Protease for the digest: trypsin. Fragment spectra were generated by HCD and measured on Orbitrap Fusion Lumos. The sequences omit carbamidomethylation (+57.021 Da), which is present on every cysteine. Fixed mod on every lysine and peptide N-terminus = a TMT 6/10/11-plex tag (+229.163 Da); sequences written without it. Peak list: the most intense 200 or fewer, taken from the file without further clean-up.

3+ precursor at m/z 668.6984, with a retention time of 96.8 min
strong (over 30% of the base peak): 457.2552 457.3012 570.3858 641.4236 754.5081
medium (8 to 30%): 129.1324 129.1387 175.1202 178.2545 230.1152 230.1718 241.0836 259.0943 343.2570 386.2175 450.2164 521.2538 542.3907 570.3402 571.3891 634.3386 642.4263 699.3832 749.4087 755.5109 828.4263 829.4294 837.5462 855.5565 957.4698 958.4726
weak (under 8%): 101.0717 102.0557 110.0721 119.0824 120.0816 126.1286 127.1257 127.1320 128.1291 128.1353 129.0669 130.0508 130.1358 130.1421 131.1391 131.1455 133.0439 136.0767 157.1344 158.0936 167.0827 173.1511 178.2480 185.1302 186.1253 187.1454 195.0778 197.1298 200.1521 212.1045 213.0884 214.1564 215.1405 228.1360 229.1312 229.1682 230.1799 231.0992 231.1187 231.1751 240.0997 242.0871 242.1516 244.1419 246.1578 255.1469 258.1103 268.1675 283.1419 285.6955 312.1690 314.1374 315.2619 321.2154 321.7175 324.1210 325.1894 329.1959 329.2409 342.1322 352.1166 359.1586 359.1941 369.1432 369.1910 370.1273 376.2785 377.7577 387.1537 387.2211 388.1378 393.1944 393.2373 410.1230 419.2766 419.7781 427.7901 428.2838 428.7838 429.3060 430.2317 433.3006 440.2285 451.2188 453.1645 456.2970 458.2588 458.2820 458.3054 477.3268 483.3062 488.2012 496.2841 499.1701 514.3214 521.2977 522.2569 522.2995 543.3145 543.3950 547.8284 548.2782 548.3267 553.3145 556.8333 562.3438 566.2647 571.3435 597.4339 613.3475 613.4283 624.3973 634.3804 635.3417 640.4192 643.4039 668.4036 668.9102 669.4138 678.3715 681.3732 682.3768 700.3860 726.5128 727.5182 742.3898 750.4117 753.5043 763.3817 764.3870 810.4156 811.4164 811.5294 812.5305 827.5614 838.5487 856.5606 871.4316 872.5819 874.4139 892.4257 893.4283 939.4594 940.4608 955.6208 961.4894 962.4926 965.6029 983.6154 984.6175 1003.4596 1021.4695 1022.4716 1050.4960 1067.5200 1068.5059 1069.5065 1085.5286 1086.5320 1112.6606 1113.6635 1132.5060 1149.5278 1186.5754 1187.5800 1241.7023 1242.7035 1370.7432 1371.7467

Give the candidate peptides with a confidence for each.
LNIALTQEEEIAGM[Oxidation]AR
Confidence: almost certain, 99%
Close rivals: none found

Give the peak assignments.
immonium Q (101.0717), immonium E (102.0557), tag reporter (126.1286), tag reporter (127.1257), tag reporter (127.1320), tag reporter (128.1291), tag reporter (128.1353), int AG (129.0669), tag reporter (129.1324), tag reporter (129.1387), tag reporter (130.1358), tag reporter (130.1421), tag reporter (131.1391), tag reporter (131.1455), int IA-CO (157.1344), y1-NH3 (158.0936), y1 (175.1202), int IA (185.1302), int LT-CO (187.1454), int LT-H2O (197.1298), int TQ-H2O (212.1045), int LT (215.1405), int NI (228.1360), y2-NH3 (229.1312), int TQ (230.1152), whole tag (230.1718), int EE-CO (231.0992), int QE-H2O (240.0997), int EE-H2O (241.0836), int EE-H2O M+1 (242.0871), int IAG (242.1516), y2 (246.1578), int QE (258.1103), int EE (259.0943), a1 (315.2619), y3-CH4SO (329.1959), b1 (343.2570), int TQE (359.1586), int QEE-H2O (369.1432), int EEE-H2O (370.1273), y4-CH4SO (386.2175), int QEE (387.1537), y4-CH4SO M+1 (387.2211), int EEE (388.1378), y3 (393.1944), a2 (429.3060), y4 (450.2164), y4 M+1 (451.2188), y5-CH4SO (457.2552), b2 (457.3012), y5-CH4SO M+1 (458.2588), b2 M+1 (458.3054), int TQEE (488.2012), y5 (521.2538), y5 M+1 (522.2569), a3 (542.3907), a3 M+1 (543.3950), y10-H2O^2 (566.2647), y6-CH4SO (570.3402), b3 (570.3858), y6-CH4SO M+1 (571.3435), b3 M+1 (571.3891), a4 (613.4283), b4-NH3 (624.3973), y6 (634.3386), y6 M+1 (635.3417), b4 (641.4236), b4 M+1 (642.4263), y7-CH4SO (699.3832), y7-CH4SO M+1 (700.3860), a5 (726.5128), a5 M+1 (727.5182), b5 (754.5081), b5 M+1 (755.5109), y7 (763.3817), y7 M+1 (764.3870), a6 (827.5614), y8-CH4SO (828.4263), y8-CH4SO M+1 (829.4294), b6-H2O (837.5462), b6-H2O M+1 (838.5487), b6 (855.5565), b6 M+1 (856.5606), y8-H2O (874.4139), y8 (892.4257), y8 M+1 (893.4283), a7 (955.6208), y9-CH4SO (957.4698), y9-CH4SO M+1 (958.4726), b7-H2O (965.6029), b7 (983.6154), b7 M+1 (984.6175), y9-H2O (1003.4596), y9 (1021.4695), y9 M+1 (1022.4716), y10-CH4SO (1085.5286), y10-CH4SO M+1 (1086.5320), b8 (1112.6606), b8 M+1 (1113.6635), y10-NH3 (1132.5060), y10 (1149.5278), y11-CH4SO (1186.5754), y11-CH4SO M+1 (1187.5800), b9 (1241.7023), b9 M+1 (1242.7035), b10 (1370.7432), b10 M+1 (1371.7467)

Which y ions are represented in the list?
y1, y2, y3, y4, y5, y6, y7, y8, y9 and y10.

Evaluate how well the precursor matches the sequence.
Calc. m/z 668.6926, error +8.6 ppm.

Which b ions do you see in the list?
b1, b2, b3, b4, b5, b6, b7, b8, b9 and b10.

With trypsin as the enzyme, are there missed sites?
No missed cleavages.